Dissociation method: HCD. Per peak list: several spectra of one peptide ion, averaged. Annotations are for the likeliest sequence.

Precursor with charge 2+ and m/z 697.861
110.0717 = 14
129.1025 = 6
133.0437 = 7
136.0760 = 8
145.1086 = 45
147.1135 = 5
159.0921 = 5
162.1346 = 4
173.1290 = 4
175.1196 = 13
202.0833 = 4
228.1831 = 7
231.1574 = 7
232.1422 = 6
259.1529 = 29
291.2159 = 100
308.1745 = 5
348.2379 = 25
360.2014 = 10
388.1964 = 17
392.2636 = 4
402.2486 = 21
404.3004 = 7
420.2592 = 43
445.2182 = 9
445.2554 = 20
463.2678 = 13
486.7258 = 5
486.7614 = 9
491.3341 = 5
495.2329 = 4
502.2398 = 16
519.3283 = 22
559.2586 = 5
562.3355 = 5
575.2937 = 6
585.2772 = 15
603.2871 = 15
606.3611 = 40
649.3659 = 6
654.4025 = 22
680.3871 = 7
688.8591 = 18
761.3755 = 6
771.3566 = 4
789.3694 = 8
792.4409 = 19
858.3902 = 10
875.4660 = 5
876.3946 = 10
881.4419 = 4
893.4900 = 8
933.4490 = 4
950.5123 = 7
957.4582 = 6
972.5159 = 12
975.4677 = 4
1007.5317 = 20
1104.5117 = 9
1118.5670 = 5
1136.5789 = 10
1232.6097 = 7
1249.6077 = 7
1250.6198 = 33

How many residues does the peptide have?
10 residues.

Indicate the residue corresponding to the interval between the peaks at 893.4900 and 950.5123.
The peaks are 57.0223 apart, matching glycine (G) with residue mass 57.0215.

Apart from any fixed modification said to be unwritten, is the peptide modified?
Yes, the following: an iTRAQ 4-plex tag on the N-terminus and an iTRAQ 4-plex tag on K10.

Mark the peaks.
291.2159 y1, 420.2592 y2, 519.3283 y3, 606.3611 y4, 792.4409 y5, 893.4900 y6, 950.5123 y7, 1007.5317 y8, 1136.5789 y9, 259.1529 b1, 388.1964 b2, 445.2182 b3, 502.2398 b4, 603.2871 b5, 789.3694 b6, 876.3946 b7, 975.4677 b8, 1104.5117 b9, 402.2486 y2-H2O, 1118.5670 y9-H2O, 585.2772 b5-H2O, 771.3566 b6-H2O, 858.3902 b7-H2O, 957.4582 b8-H2O, 231.1574 a1, 360.2014 a2, 575.2937 a5, 761.3755 a6, 688.8591 precursor-H2O^2+, 159.0921 W immonium, 145.1086 cleaved tag

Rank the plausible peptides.
[iTRAQ4plex]-NEGGTWSVEK[iTRAQ4plex]
Reliability: firm
Close rivals: nothing close

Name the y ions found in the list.
y1, y2, y3, y4, y5, y6, y7, y8 and y9.

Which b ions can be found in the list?
b1, b2, b3, b4, b5, b6, b7, b8 and b9.

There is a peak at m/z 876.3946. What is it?
It is b7 at m/z 876.3946: the first 7 residues (NEGGTWS), charge 1+.